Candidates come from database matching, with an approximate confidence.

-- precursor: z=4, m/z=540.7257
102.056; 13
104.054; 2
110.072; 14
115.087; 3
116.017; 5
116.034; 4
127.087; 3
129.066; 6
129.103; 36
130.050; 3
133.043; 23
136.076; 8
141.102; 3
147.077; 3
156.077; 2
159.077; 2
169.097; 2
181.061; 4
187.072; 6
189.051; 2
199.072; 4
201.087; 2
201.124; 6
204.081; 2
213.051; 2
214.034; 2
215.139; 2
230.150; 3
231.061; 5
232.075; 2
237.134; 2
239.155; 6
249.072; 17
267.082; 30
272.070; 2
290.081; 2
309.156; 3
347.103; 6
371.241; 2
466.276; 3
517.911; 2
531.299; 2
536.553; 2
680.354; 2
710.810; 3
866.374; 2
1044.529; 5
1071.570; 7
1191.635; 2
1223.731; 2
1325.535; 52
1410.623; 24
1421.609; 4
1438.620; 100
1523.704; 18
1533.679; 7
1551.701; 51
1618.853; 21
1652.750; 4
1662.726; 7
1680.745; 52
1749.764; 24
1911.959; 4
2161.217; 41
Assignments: 249.072 = y2 +DD | 230.150 = b2 +TK | 466.276 = b4 +VH | 1325.535 = b11 | 1438.620 = b12 +L | 1551.701 = b13 +L | 517.911 = b13^3 | 1680.745 = b14 +E | 116.034 = y1-H2O | 231.061 = y2-H2O | 710.810 = b12-H2O^2 | 1662.726 = b14-H2O | 1410.623 = a12 | 1523.704 = a13 | 1652.750 = a14 | 159.077 = internal AD-CO | 187.072 = internal AD | 204.081 = internal C(cam)A-CO | 232.075 = internal C(cam)A | 237.134 = internal VH | 272.070 = internal EC(cam)-H2O | 290.081 = internal EC(cam) | 347.103 = internal C(cam)AD | 102.056 = imm(E) | 110.072 = imm(H) | 133.043 = imm(C(cam))
Likeliest peptide: TKVHTEC(cam)C(cam)HGDLLEC(cam)ADD (probable)
Modified residues: carbamidomethylation on C7, carbamidomethylation on C8 and carbamidomethylation on C15 | Share of listed intensity explained: 61% | Bonds covered: 7 of 17 | Protein match: Albumin (ALB, P02768) | Taxon: Homo sapiens | Residues whose order the peaks leave open: T1-K2, V3-H4, T5-D11, C15-A16

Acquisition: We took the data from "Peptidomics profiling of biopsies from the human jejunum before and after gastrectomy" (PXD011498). Sample source (organism): Homo sapiens. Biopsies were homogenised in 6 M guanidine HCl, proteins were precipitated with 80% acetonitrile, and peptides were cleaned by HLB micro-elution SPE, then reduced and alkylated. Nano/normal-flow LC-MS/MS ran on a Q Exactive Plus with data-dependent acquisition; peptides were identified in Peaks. Experimental condition: material: jejunum biopsy tissue; extract: peptides, guanidine HCl homogenate, acetonitrile precipitation, HLB solid phase extraction, reduced and alkylated. The peptides went into the measurement without being digested by a protease.